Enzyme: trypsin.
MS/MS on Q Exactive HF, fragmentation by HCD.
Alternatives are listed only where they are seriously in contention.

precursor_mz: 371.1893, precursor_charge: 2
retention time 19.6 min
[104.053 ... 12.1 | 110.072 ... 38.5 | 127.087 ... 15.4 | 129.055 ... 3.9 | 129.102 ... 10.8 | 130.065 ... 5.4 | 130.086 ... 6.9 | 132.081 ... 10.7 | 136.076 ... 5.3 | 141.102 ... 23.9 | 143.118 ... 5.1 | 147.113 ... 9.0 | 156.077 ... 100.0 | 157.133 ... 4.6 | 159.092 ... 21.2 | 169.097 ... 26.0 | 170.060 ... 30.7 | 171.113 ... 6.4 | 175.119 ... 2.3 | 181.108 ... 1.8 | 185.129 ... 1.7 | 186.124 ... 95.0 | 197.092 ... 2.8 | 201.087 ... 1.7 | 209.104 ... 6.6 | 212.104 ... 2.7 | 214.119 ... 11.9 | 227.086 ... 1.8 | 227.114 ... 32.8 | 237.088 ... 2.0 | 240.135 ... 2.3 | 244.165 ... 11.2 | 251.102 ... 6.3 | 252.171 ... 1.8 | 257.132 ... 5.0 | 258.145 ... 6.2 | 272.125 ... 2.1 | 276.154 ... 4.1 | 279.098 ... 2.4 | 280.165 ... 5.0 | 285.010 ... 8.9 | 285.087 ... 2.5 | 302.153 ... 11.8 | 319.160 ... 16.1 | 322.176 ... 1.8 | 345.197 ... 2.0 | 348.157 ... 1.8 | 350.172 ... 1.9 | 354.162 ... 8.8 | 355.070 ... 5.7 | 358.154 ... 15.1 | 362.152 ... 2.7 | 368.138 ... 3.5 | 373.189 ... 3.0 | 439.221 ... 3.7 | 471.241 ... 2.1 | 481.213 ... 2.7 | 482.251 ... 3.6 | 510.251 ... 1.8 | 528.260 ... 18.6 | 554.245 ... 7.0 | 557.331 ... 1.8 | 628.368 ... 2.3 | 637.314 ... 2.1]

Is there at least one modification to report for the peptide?
Nope.

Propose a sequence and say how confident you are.
1. NVGIMAH (prob. 98%)

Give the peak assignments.
156.077 (y1) | 227.114 (y2) | 358.154 (y3) | 471.241 (y4) | 528.260 (y5) | 214.119 (b2) | 209.104 (y2-H2O) | 197.092 (b2-NH3) | 186.124 (a2) | 143.118 (int(GI-CO)) | 171.113 (int(GI)) | 302.153 (int(GIM)) | 373.189 (int(GIMA)) | 104.053 (imm M) | 110.072 (imm H)

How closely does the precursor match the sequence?
The calculated m/z comes out at 371.1892, for an error of +0.1 ppm.

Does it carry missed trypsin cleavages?
Zero.

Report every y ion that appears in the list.
y1, y2, y3, y4 and y5.